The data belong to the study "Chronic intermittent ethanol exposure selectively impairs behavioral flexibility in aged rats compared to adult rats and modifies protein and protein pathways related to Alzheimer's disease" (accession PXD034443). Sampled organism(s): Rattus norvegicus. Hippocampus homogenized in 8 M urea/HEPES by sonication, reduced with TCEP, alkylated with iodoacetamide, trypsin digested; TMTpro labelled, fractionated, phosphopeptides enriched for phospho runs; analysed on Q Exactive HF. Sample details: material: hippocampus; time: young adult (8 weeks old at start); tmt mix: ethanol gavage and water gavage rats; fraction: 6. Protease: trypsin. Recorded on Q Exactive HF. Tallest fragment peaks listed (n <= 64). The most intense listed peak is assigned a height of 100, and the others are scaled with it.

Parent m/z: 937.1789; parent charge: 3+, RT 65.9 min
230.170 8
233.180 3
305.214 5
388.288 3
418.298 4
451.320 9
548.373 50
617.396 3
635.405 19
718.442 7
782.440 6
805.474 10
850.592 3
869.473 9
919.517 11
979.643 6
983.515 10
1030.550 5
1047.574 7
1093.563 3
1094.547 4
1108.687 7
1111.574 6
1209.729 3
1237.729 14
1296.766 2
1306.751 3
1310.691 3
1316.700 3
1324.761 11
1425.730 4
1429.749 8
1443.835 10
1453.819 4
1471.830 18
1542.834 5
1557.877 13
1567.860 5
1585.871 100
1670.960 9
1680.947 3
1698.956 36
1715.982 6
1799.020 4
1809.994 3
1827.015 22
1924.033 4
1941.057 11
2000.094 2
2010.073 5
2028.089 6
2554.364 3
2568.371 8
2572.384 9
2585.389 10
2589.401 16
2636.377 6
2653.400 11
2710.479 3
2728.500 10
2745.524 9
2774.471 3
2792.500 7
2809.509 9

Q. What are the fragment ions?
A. {"451.320": "y1", "548.373": "y2", "635.405": "y3", "782.440": "y4", "869.473": "y5", "983.515": "y6", "1111.574": "y7", "418.298": "b1", "979.643": "b3", "1108.687": "b4", "1237.729": "b5", "1324.761": "b6", "1471.830": "b7", "1585.871": "b8", "1698.956": "b9", "1827.015": "b10", "1941.057": "b11", "2028.089": "b12", "617.396": "y3-H2O", "718.442": "y4-CH4SO", "805.474": "y5-CH4SO", "919.517": "y6-CH4SO", "1047.574": "y7-CH4SO", "1093.563": "y7-H2O", "1094.547": "y7-NH3", "1306.751": "b6-H2O", "1453.819": "b7-H2O", "1567.860": "b8-H2O", "1680.947": "b9-H2O", "1809.994": "b10-NH3", "1924.033": "b11-NH3", "2010.073": "b12-H2O", "1209.729": "a5", "1296.766": "a6", "1443.835": "a7", "1557.877": "a8", "1670.960": "a9", "1799.020": "a10", "2000.094": "a12", "2809.509": "p", "305.214": "tag ion"}

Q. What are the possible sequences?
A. [+304.2071]-LK[+304.2071]EEESFNIQNSM[+15.9949]SPK[+304.2071]
Est. probability: 99%

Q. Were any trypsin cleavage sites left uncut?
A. The number of missed sites is 1: after K2.